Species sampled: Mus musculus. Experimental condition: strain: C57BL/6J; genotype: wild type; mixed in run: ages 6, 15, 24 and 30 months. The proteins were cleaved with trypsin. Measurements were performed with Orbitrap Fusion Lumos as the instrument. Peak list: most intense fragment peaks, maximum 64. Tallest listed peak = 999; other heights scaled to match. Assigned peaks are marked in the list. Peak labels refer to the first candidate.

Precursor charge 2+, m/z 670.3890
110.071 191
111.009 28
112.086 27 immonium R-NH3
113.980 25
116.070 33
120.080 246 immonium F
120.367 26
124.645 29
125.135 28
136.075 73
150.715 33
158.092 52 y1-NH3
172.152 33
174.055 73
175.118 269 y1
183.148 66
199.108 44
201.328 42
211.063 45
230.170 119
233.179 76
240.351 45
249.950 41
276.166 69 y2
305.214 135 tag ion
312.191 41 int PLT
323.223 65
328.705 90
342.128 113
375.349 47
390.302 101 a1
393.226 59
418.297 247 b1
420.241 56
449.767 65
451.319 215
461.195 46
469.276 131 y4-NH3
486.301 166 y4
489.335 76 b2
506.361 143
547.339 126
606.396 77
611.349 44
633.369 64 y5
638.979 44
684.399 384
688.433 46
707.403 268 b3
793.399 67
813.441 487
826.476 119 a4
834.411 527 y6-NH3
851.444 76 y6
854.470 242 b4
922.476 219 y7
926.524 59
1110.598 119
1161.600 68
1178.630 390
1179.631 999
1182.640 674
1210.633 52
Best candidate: [TMTpro]-LAW[Dioxidation]FPLTR (prob. 90%)
PTMs: a TMTpro tag on the N-terminus and dioxidation on W3; Elemental formula: C58[13C]7H99N13[15N]2O15; Precursor mass error: +1.0 ppm; Matched intensity: 36%; Protein match: Dysferlin (Dysf, Q9ESD7); Measured neutral mass: 1338.763 Da; Residues the ladder does not order: P5-L6